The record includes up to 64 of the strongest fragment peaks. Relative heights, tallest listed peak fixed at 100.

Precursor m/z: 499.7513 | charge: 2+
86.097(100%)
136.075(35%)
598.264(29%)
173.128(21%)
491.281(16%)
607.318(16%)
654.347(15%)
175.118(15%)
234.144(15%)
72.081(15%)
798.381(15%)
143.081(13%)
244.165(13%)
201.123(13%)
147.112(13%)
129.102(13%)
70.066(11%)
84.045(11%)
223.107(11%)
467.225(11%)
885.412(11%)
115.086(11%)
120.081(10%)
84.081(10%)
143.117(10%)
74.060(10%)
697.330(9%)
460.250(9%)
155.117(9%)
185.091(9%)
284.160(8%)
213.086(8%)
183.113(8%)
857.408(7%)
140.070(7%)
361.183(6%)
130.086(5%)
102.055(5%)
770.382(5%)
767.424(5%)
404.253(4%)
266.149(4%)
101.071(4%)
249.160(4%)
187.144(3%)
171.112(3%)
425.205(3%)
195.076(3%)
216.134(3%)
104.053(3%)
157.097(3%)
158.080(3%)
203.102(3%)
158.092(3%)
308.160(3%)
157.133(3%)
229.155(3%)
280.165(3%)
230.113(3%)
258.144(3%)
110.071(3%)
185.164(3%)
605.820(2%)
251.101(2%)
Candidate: LSTVMYER [99%]
PTMs: none; Calculated monoisotopic mass: 997.4903 Da; Precursor error: -2.2 ppm; Cleavages seen: 6 of 7; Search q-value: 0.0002; From protein: Pre-mRNA-processing factor 19 (PRP19, P32523); Position in protein: 109-116; Order not shown by the fragments: Y6-E7
Marked peaks: {"L/I immonium": 86.097, "Y immonium": 136.075, "y4": 598.264, "a2": 173.128, "y1": 175.118, "V immonium": 72.081, "y6": 798.381, "b2": 201.123, "E-18 immonium": 84.045, "y3": 467.225, "y7": 885.412, "T immonium": 74.060, "y5": 697.330, "b3-18": 284.160, "b2-18": 183.113, "E immonium": 102.055, "M immonium": 104.053, "y1-17": 158.092}

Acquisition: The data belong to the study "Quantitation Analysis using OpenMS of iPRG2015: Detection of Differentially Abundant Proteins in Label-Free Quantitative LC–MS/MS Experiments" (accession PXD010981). Derived from Saccharomyces cerevisiae. Experimental condition: strain: S288c (ATCC 204508); material: tryptic digest of whole cells with spiked-in protein digests; spike-in mixture: sample 1. Digestion: trypsin. Mass spectrometer: Q Exactive. Fragmentation method: HCD.